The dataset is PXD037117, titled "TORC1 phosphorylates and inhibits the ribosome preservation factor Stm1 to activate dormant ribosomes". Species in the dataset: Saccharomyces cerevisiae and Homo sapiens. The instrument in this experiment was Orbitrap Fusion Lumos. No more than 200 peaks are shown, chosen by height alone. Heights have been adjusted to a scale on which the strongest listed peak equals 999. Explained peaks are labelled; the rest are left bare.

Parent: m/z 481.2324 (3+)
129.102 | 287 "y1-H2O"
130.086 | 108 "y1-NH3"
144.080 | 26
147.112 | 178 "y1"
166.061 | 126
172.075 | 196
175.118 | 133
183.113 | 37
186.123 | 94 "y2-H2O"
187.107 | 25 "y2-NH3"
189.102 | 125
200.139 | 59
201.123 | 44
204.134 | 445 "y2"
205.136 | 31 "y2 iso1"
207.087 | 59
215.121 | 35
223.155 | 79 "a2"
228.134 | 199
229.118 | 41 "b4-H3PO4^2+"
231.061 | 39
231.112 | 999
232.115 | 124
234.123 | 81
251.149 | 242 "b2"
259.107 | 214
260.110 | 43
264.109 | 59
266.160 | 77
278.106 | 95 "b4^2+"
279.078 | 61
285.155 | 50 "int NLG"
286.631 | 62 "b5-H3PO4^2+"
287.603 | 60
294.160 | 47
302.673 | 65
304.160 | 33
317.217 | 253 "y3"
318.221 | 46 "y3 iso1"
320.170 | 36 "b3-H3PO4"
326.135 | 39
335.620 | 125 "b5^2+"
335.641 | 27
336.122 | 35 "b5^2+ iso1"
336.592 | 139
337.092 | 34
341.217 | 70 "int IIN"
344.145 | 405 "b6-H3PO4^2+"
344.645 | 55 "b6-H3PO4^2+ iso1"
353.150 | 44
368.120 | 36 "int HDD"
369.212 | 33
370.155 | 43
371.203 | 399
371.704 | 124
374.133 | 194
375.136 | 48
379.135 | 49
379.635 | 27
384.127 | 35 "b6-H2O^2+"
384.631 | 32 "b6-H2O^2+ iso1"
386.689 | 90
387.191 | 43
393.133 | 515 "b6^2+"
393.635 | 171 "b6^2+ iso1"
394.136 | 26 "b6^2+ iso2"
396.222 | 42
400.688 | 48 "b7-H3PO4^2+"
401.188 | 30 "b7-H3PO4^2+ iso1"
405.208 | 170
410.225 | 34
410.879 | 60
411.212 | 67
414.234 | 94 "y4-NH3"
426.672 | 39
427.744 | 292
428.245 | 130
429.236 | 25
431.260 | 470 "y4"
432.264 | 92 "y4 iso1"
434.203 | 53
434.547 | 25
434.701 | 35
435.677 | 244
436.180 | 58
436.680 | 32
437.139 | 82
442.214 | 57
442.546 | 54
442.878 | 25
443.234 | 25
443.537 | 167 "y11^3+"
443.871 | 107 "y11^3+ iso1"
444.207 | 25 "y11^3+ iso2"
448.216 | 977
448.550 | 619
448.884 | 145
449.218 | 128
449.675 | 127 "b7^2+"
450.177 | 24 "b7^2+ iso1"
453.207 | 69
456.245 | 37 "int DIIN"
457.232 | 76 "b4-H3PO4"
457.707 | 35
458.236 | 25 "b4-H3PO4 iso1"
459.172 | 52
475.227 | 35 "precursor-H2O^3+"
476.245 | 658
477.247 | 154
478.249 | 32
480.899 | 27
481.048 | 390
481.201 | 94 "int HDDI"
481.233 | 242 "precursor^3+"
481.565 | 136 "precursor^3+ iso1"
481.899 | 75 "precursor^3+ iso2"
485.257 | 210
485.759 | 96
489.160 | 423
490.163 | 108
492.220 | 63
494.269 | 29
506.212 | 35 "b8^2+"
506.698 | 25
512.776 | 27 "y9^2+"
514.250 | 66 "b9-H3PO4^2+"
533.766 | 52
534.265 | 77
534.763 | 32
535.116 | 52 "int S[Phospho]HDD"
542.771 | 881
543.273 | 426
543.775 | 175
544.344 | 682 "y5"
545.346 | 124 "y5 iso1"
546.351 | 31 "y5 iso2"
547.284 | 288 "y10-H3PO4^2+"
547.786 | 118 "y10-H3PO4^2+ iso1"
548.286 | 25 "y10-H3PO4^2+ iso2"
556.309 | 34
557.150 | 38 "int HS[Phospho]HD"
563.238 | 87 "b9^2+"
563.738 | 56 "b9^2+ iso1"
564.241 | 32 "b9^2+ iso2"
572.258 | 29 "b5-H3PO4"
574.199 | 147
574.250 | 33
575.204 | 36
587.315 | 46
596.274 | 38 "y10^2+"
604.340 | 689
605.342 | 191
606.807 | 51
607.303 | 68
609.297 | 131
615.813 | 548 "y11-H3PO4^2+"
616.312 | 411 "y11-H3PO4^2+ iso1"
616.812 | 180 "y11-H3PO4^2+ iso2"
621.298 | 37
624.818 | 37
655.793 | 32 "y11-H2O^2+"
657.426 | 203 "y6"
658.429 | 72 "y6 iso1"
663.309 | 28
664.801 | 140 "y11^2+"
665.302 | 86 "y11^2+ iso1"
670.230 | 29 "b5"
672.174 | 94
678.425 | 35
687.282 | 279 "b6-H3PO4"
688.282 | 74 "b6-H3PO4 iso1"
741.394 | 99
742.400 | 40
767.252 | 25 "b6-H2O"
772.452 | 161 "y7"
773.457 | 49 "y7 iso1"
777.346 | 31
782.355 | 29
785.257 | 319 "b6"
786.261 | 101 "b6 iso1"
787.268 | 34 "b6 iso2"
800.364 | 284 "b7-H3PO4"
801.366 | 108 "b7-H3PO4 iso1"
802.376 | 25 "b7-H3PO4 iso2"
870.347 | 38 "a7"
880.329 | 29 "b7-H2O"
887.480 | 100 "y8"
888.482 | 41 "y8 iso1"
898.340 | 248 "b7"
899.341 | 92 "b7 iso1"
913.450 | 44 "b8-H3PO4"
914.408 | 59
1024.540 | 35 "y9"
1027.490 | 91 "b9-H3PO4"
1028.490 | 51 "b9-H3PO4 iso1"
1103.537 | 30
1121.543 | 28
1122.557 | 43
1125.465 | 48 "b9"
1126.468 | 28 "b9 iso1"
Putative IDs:
* IHS[Phospho]HDDIINLGK	0.99
Modifications: phosphorylation on S3
Formula: C59H97N18O22P
Error: -0.6 ppm
Matched intensity: 45%
Bond coverage: 11 of 11
Neutral mass: 1440.675 Da